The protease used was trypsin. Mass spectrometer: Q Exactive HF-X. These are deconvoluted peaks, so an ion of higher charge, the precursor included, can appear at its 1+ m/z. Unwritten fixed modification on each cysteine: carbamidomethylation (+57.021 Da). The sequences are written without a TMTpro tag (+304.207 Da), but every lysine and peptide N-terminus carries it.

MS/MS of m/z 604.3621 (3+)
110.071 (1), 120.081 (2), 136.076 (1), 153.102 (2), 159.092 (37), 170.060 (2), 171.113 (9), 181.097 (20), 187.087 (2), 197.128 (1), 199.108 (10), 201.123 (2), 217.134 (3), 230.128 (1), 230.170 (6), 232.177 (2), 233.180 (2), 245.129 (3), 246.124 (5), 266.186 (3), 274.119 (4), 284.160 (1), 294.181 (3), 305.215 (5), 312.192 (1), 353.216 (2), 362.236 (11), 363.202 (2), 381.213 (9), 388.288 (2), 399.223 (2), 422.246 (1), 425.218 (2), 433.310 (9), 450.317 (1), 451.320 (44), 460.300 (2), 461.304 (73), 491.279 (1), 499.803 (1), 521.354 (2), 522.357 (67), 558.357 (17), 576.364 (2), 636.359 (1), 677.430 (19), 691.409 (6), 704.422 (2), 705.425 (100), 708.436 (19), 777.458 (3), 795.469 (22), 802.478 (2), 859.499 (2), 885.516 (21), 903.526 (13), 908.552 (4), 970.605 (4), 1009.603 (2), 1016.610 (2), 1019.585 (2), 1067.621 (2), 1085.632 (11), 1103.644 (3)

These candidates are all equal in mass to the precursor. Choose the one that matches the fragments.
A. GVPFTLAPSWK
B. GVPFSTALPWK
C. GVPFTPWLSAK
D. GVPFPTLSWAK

D (GVPFPTLSWAK). Looking at matched b and y ions, we get 5 for A, 5 for B, 8 for C and 14 for D.

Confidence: 0.99
Peak identities:
451.320 y1
522.357 y2
708.436 y3
795.469 y4
908.552 y5
1009.603 y6
362.236 b1
461.304 b2
558.357 b3
705.425 b4
802.478 b5
903.526 b6
1016.610 b7
1103.644 b8
691.409 y3-NH3
777.458 y4-H2O
885.516 b6-H2O
1085.632 b8-H2O
433.310 a2
677.430 a4
171.113 PT-CO internal
181.097 PT-H2O internal
197.128 VP internal
199.108 PT internal
201.123 LS internal
217.134 PF-CO internal
245.129 PF internal
246.124 SW-CO internal
274.119 SW internal
294.181 PTL-H2O internal
312.192 PTL internal
399.223 PTLS internal
120.081 imm. F
159.092 imm. W
305.215 tag ion